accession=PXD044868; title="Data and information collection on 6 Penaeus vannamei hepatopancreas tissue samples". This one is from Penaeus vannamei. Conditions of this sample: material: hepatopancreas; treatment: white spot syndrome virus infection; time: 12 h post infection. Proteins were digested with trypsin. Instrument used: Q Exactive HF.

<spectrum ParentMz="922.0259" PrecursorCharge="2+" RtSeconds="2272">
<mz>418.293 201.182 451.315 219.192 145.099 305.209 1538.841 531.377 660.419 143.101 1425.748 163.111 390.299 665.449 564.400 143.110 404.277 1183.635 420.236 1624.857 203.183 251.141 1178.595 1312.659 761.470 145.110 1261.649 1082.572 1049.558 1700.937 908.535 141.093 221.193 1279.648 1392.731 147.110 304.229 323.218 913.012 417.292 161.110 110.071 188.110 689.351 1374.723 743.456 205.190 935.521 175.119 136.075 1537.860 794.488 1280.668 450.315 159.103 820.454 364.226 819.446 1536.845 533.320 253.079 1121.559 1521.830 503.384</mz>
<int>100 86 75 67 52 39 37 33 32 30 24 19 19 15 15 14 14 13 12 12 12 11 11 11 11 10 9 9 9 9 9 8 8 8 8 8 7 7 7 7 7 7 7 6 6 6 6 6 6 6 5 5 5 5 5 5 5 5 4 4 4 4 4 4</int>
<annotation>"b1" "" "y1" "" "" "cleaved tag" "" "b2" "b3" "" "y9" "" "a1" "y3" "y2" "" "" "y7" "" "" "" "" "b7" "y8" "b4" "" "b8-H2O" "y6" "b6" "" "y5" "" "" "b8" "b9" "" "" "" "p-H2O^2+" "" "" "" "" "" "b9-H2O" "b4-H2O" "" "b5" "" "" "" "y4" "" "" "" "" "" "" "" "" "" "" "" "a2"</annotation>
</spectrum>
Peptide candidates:
#1 [iTRAQ8plex]-ILETC[Propionamide]NETIK[iTRAQ8plex] (prob. 0.90)
Formula: C66[13C]14H139N19[15N]2O25S
Theoretical neutral mass: 1842.0382 Da
Cleavages seen: 9 of 9
Observed mass: 1842.037 Da